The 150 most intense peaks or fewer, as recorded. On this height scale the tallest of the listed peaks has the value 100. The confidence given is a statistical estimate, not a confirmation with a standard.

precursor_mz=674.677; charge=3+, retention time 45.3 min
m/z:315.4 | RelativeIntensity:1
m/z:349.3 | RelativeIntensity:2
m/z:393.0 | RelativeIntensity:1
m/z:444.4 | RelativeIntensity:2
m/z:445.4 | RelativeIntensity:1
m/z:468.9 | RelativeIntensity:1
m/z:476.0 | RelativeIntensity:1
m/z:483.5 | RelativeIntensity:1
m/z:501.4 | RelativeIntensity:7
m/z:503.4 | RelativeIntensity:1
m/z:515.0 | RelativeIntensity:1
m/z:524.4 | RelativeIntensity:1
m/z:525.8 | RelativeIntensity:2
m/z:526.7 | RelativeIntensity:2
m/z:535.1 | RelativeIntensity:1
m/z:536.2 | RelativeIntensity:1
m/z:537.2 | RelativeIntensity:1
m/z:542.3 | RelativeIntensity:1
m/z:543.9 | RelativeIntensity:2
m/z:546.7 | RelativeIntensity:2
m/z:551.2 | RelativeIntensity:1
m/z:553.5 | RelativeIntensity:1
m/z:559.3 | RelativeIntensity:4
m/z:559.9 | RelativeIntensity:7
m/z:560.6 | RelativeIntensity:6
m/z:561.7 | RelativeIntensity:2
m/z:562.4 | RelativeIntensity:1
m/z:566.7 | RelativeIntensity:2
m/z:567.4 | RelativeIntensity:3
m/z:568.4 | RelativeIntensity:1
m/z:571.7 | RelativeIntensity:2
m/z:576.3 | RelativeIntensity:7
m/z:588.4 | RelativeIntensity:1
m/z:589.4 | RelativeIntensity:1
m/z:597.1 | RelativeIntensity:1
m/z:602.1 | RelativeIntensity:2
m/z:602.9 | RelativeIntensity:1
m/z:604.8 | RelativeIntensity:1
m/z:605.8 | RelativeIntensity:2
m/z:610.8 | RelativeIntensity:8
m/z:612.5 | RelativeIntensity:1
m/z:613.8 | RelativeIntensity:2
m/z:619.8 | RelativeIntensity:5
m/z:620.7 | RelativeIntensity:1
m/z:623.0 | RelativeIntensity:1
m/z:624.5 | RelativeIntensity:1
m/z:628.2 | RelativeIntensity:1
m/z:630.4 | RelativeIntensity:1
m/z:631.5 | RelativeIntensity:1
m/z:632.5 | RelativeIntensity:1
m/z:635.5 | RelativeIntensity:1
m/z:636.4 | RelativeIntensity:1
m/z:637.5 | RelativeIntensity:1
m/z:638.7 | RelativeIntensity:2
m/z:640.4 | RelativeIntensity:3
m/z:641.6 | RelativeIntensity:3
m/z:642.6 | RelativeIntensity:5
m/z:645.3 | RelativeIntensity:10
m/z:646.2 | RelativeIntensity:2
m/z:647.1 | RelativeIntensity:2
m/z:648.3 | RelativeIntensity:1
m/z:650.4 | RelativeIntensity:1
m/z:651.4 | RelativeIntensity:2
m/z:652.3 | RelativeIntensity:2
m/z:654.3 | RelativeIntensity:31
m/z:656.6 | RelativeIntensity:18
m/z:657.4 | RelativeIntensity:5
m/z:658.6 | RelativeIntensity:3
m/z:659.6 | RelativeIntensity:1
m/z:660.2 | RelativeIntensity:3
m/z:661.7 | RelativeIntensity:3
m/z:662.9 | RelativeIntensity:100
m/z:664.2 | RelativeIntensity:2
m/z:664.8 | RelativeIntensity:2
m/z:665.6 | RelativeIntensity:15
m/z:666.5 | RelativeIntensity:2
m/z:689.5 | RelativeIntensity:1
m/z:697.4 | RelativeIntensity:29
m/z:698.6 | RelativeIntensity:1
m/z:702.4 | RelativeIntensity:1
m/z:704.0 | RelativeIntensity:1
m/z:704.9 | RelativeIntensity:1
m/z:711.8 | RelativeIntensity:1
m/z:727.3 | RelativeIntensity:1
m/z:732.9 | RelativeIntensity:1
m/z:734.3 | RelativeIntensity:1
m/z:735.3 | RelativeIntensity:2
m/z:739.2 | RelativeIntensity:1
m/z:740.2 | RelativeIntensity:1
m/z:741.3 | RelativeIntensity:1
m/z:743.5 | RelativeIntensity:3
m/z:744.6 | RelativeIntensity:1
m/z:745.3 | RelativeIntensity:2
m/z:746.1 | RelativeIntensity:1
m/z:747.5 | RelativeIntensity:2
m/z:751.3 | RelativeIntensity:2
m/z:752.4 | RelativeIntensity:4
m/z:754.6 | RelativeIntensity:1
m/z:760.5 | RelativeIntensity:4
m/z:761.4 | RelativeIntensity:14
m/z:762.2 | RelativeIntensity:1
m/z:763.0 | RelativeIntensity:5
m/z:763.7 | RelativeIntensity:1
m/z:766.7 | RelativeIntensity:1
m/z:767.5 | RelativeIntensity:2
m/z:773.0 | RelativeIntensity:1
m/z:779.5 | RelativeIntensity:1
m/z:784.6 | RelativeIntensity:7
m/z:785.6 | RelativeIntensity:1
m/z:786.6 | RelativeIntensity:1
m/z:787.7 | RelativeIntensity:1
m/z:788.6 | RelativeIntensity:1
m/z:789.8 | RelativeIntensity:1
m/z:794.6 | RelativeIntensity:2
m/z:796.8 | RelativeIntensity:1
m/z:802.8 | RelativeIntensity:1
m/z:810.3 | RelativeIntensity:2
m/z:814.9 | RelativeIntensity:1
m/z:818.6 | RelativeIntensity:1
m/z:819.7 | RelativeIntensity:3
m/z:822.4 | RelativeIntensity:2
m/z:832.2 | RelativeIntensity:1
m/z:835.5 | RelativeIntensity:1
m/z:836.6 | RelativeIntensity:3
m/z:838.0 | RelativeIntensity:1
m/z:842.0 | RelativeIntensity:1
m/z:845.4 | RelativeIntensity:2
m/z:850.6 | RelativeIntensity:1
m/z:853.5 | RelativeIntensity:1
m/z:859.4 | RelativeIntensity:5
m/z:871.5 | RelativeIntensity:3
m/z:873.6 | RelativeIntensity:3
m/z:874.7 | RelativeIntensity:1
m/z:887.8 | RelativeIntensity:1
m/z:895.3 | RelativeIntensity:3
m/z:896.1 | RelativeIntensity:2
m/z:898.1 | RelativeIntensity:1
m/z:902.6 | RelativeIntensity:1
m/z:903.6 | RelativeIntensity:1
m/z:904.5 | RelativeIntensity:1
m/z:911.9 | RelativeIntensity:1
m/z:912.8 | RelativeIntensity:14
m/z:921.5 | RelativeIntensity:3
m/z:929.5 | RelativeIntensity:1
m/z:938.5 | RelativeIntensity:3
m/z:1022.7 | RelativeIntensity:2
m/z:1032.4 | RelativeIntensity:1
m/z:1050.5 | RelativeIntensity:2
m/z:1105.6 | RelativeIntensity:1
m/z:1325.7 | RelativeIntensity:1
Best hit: TGSHYLYVETSSPVPVGTK
Assignment confidence: 0.99
Modified residues: none
Theoretical neutral mass: 2021.0106 Da
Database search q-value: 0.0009
Order not shown by the fragments: T1-V8, E9-T10, P13-V14, P15-V16, G17-T18
Peaks accounted for: 501.4 y5, 697.4 y7, 784.6 y8, 871.5 y9, 921.5 b8, 576.3 b10 2+, 619.8 b11 2+, 662.9 b12 2+, 761.4 b14 2+, 859.4 b16 2+, 938.5 b18 2+, 610.8 b11-H2O 2+, 654.3 b12-H2O 2+, 698.6 y7 13C, 785.6 y8 13C

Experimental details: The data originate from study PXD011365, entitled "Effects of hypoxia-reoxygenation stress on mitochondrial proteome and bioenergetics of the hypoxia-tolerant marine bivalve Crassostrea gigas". The biological material was derived from Magallana gigas. Recorded for this sample: material: gill mitochondria. Proteolysis: trypsin. Fragmentation = CID. Fragment tolerance: 0.5 m/z.